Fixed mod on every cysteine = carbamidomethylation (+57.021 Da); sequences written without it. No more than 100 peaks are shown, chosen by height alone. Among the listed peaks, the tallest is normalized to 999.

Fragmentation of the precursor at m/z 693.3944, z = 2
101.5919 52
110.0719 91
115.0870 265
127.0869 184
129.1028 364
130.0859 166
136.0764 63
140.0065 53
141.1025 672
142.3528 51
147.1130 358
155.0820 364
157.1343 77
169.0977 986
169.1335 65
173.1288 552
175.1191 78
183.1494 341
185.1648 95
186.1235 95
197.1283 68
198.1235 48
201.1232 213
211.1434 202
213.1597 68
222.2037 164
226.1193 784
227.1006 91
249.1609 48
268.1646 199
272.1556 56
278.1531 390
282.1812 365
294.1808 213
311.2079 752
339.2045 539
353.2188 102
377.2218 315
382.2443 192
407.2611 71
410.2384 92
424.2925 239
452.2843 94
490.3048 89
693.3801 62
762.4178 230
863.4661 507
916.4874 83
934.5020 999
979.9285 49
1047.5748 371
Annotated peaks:
m/z 147.1130: y1
m/z 278.1531: y2
m/z 377.2218: y3
m/z 490.3048: y4
m/z 762.4178: y7
m/z 863.4661: y8
m/z 934.5020: y9
m/z 268.1646: b3
m/z 339.2045: b4
m/z 452.2843: b5
m/z 129.1028: y1-H2O
m/z 130.0859: y1-NH3
m/z 916.4874: y9-H2O
m/z 311.2079: a4
m/z 424.2925: a5
m/z 226.1193: int(GPA)
m/z 282.1812: int(PAL)
m/z 353.2188: int(PALA)
Call: IGPALATGNTIVMK
Assignment confidence: near certain
Modifications: none
Chemical formula: C61H108N16O18S
Explained intensity: 52%
Organism: Sordaria macrospora
Measured neutral mass: 1384.774 Da
Order not shown by the fragments: I1-P3, G8-T10

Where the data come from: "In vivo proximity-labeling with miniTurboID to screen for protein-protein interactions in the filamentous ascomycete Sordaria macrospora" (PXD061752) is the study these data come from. The analysed material came from Sordaria macrospora. The proteins had been digested by trypsin. Instrument | Q Exactive HF. Peaks come from MaxQuant's processed lists, in which most multiply charged fragments are given as 1+.